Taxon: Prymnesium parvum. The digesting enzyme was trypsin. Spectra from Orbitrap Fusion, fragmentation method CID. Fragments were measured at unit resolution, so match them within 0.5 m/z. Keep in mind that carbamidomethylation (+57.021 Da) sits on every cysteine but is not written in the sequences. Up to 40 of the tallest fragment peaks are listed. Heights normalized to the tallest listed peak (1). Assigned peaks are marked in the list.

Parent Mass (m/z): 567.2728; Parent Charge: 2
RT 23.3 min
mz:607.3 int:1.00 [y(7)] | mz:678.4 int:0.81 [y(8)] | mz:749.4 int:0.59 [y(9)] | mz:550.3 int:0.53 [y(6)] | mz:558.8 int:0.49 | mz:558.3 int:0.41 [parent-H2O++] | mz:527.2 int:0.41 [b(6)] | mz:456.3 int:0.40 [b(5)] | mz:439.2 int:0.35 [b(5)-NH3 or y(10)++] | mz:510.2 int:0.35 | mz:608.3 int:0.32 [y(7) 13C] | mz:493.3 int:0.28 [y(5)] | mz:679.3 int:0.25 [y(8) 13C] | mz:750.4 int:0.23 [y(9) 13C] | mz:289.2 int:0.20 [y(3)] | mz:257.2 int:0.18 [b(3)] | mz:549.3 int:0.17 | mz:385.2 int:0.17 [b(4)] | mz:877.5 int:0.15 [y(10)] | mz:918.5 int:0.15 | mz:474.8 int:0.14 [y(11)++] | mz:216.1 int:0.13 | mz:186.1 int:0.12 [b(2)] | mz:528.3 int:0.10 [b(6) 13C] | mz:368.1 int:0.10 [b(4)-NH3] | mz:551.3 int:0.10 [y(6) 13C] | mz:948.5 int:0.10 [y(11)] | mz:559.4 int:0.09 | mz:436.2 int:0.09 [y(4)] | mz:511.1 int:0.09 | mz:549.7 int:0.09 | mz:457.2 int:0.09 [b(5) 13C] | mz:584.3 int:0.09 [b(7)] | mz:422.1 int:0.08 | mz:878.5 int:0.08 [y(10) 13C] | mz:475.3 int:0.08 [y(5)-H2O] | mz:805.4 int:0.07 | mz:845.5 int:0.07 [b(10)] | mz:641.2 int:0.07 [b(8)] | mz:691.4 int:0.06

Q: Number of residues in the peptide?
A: The peptide has 13 residues.

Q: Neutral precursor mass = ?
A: Multiplying (m/z − 1.00728) by 2 gives a neutral mass of 1132.531 Da.

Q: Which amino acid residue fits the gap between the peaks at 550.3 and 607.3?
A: A residue mass of 57.0, that of glycine (G), matches the observed gap of 57.0.

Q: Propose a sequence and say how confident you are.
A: ANAQAAGGGFGGR
How sure: 99%
Other contenders: none in contention

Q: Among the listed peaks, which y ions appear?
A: y3, y4, y5, y6, y7, y8, y9, y10 and y11.

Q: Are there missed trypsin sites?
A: None were missed.

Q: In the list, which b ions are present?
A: b2, b3, b4, b5, b6, b7, b8 and b10.